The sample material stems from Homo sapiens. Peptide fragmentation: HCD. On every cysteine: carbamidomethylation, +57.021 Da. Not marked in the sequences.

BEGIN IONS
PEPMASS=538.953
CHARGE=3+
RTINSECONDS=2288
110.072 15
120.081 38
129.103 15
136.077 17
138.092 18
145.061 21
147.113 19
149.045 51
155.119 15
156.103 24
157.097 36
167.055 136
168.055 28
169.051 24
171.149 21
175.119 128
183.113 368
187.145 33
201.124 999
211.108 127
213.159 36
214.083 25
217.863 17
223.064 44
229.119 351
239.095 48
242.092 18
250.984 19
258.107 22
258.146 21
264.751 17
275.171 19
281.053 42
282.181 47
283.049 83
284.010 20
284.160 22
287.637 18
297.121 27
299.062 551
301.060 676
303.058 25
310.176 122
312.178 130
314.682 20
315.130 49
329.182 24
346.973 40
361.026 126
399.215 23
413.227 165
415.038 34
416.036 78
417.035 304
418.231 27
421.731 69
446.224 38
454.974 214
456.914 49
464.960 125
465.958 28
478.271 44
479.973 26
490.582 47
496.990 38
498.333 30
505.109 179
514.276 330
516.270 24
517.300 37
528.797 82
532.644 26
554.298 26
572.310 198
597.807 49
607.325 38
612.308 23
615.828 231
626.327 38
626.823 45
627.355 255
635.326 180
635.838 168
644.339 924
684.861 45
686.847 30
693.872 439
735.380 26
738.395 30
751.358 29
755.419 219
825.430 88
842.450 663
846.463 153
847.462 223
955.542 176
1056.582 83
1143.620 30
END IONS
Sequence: EVVGSSTLSQLTTHR
P(correct): 99%
Modified residues: none
Matched intensity: 55%
Source protein: Cyclic AMP-responsive element-binding protein 5 (CREB5, Q02930)
Residues: 487-501
Protein's organism: Homo sapiens
Fragment matches: 175.119 (y1), 312.178 (y2), 413.227 (y3), 514.276 (y4), 627.355 (y5), 755.419 (y6), 842.450 (y7), 421.731 (y7^2), 955.542 (y8), 478.271 (y8^2), 1056.582 (y9), 528.797 (y9^2), 1143.620 (y10), 572.310 (y10^2), 615.828 (y11^2), 644.339 (y12^2), 693.872 (y13^2), 229.119 (b2), 738.395 (y6-NH3), 825.430 (y7-NH3), 635.326 (y12-H2O^2), 684.861 (y13-H2O^2), 211.108 (b2-H2O), 310.176 (b3-H2O), 201.124 (a2), 129.103 (internal VG-CO), 145.061 (internal GS), 157.097 (internal VG), 329.182 (internal LSQ), 110.072 (imm. H)